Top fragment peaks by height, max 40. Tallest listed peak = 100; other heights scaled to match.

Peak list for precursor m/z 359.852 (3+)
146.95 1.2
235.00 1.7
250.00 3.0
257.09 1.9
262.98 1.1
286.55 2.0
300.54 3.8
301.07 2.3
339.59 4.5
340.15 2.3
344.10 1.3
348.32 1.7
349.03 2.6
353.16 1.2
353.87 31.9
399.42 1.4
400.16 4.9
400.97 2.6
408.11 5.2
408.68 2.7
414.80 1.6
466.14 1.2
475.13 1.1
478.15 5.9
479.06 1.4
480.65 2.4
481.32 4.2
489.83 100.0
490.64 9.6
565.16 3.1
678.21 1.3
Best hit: VYHLSDLCK
Confidence: firm, 99%
Modifications: none | Matched intensity: 79% | Cleavages seen: 6 of 8 | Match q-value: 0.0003 | Protein match: Immunoglobulin J chain (JCHAIN, P01591) | Residues: 84-92 | Species: Homo sapiens | Neutral mass: 1076.534 Da | Specificity: one end was not made by the enzyme | Stretches of unproven order: D6-L7, C8-K9
Annotated peaks:
146.95 1.2 (unknown)
235.00 1.7 (unknown)
250.00 3.0 (y2+)
257.09 1.9 (unknown)
262.98 1.1 (unknown)
286.55 2.0 (unknown)
300.54 3.8 (b5++)
301.07 2.3 (unknown)
339.59 4.5 (y6++)
340.15 2.3 (unknown)
344.10 1.3 (unknown)
348.32 1.7 (unknown)
349.03 2.6 (unknown)
353.16 1.2 (unknown)
353.87 31.9 (precursor-H2O+++)
399.42 1.4 (unknown)
400.16 4.9 (b3+)
400.97 2.6 (unknown)
408.11 5.2 (y7++)
408.68 2.7 (unknown)
414.80 1.6 (unknown)
466.14 1.2 (unknown)
475.13 1.1 (unknown)
478.15 5.9 (y4+)
479.06 1.4 (y4+ isotope)
480.65 2.4 (y8-H2O++)
481.32 4.2 (unknown)
489.83 100.0 (y8++)
490.64 9.6 (unknown)
565.16 3.1 (y5+)
678.21 1.3 (y6+)

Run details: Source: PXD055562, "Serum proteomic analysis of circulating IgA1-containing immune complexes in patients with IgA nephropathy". The sample was taken from Homo sapiens. The proteins were cleaved with trypsin. Source instrument: LTQ Orbitrap Velos. The fragment scans are low resolution (about ±0.5 m/z).